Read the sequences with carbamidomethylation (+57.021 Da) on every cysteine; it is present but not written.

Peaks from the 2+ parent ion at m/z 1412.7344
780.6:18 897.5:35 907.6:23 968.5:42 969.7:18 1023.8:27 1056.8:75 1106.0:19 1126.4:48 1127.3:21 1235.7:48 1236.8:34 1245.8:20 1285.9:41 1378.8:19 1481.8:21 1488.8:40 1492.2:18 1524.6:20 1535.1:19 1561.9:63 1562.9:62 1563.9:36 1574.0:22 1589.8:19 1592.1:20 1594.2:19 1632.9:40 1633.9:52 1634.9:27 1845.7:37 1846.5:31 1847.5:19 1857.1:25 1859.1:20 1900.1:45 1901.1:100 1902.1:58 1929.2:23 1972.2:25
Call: SAAAAATAPAAAPAVAPSAAPAVAPAEAPADAR
P(correct): 90%
PTMs: none; Elemental formula: C122H198N36O41; Precursor mass error: +1.0 ppm; Matched intensity: 37%; Backbone bonds with an ion: 7 of 32; Protein match: RING-type E3 ubiquitin transferase (CHLRE_02g142286v5, A0A2K3E4D2); Location: 271-303; Residues whose order the peaks leave open: S1-A8, P9-A12, P13-V15, P17-A20, P21-V23, P25-R33
Peak labels: 897.5 = y9, 907.6 = b12-H2O, 968.5 = y10, 969.7 = y10 isotope, 1106.0 = y25 2+, 1235.7 = y13, 1236.8 = y13 isotope, 1245.8 = b16-H2O, 1561.9 = y17, 1562.9 = y17 isotope, 1589.8 = b20, 1632.9 = y18, 1857.1 = b23, 1900.1 = y21

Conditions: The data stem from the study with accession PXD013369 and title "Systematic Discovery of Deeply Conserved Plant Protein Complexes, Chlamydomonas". Source organism: Chlamydomonas reinhardtii. Recorded for this sample: run type: fraction series; strain: UTEX 2337 (cell wall-less); material: whole cells; extract: nuclear extract (CelLytic PN kit); method: size exclusion fractionation (BioSep-SEC-s4000), Orbitrap Fusion; fraction: 27. The protease here was trypsin. The fragment scans are low resolution (about ±0.5 m/z).